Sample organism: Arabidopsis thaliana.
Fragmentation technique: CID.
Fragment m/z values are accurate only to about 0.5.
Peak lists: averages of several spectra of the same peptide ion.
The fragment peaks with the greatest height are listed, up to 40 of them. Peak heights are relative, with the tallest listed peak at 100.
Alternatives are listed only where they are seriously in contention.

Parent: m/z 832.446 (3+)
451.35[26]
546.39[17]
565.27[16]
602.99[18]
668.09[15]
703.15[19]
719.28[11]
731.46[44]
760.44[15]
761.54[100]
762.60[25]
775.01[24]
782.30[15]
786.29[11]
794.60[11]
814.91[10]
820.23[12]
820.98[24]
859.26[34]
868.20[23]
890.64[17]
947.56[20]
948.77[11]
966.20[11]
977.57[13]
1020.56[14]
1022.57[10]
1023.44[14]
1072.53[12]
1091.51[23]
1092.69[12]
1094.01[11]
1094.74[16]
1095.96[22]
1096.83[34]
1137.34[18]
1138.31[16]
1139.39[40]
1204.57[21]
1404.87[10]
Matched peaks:
* 451.35 = y1
* 546.39 = y8^2+ or b7^2+
* 565.27 = y2
* 602.99 = b8^2+
* 703.15 = y11^2+ or b10^2+
* 731.46 = b11^2+
* 761.54 = y4
* 762.60 = y4 isotope
* 775.01 = b12^2+
* 794.60 = b13-H2O^2+
* 859.26 = b14-H2O^2+
* 868.20 = b14^2+
* 890.64 = y5
* 947.56 = y6
* 966.20 = b16^2+
* 1020.56 = b6
* 1023.44 = b17^2+
* 1091.51 = y8 or b7
* 1204.57 = b8
* 1404.87 = y11 or b10
Peptide: [+304.2054]-TEDLWAALEAGSGEPVNK[+304.2054], 99%
Modified residues: an iTRAQ 8-plex tag on the N-terminus and an iTRAQ 8-plex tag on K18
Elemental formula: C96[13C]14H175N27[15N]2O36